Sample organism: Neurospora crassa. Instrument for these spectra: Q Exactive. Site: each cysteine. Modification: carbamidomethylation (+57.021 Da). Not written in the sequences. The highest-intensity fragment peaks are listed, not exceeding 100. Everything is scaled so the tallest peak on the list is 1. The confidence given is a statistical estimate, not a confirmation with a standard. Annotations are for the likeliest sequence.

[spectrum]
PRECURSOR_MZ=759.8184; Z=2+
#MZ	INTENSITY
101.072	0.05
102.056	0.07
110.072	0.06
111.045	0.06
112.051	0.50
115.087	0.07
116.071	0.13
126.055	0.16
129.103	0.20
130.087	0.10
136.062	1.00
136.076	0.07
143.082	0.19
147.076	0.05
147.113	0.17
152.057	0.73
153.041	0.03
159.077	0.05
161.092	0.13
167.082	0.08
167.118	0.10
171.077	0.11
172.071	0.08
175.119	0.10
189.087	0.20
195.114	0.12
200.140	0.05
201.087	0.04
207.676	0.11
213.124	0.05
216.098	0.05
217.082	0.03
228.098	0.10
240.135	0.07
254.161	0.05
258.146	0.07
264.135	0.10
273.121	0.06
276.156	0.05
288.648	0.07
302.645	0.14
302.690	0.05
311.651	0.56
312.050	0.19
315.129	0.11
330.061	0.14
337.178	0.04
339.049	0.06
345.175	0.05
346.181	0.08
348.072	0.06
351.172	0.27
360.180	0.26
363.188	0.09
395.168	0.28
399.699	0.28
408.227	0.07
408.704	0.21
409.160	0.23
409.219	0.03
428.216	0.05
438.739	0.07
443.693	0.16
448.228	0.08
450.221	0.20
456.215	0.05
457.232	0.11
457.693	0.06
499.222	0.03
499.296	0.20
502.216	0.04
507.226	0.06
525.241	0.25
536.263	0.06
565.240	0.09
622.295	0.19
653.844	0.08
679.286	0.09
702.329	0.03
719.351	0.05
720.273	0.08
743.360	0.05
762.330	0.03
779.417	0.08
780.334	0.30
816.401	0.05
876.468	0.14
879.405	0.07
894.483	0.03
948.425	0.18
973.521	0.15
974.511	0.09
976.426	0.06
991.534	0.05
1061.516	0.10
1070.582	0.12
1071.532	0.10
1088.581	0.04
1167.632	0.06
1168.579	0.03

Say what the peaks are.
y(7): 780.334
y(1)-H2O: 129.103
b(2): 189.087
y(4): 450.221
y(9)-H3PO4: 948.425
y(1): 147.113
a(2): 161.092
b(2)-H2O: 171.077
b(3)-H2O: 228.098
y(1)-NH3: 130.087
y(10)-H3PO4: 1061.516
y(3): 363.188
y(6): 679.286
y(5): 565.240
y(8): 879.405
imm E: 102.056
y(2)-H2O: 258.146
b(5)-NH3: 456.215
y(2): 276.156
y(3)-H2O: 345.175
y(7)-H2O: 762.330

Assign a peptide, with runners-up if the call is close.
1. STGNLS(+79.97)VTNDSSEK [very high]